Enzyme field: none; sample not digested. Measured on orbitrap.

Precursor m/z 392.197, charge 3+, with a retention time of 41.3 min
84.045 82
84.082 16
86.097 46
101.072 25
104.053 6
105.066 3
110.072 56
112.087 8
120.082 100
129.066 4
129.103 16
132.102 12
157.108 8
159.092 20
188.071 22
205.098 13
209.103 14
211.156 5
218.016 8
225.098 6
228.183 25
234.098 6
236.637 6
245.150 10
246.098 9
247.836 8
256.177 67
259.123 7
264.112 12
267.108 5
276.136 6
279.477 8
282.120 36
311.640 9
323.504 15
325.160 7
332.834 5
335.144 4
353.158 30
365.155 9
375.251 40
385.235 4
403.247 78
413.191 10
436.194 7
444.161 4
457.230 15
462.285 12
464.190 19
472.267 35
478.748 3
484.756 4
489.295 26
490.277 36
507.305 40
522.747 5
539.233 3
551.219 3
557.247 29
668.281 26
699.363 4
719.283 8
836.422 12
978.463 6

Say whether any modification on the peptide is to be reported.
None.

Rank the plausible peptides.
* RVFSQGSHAW 99%

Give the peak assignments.
* 120.082 = immonium F
* 84.045 = immonium Q-NH3
* 403.247 = b3+
* 256.177 = b2+
* 110.072 = immonium H
* 375.251 = a3+
* 282.120 = internal GSH
* 490.277 = b4+
* 472.267 = b4-H2O+
* 353.158 = internal GSHA
* 557.247 = y5+
* 668.281 = y6-NH3+
* 228.183 = a2+
* 101.072 = immonium Q
* 159.092 = immonium W
* 209.103 = internal HA
* 205.098 = y1+
* 462.285 = a4+
* 264.112 = internal GSH-H2O
* 413.191 = y3+
* 112.087 = immonium R-NH3
* 236.637 = b4-H2O++
* 225.098 = internal SH
* 276.136 = y2+
* 385.235 = b3-H2O+
* 539.233 = y5-H2O+

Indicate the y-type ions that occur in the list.
y1, y2, y3 and y5.

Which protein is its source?
E3 ubiquitin-protein ligase TRIM35 (TRIM35, Q9UPQ4), residues 349 to 358.

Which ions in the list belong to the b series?
b2, b3 and b4.

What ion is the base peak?
The annotation at m/z 120.082 is immonium F, which stands for the immonium ion of phenylalanine.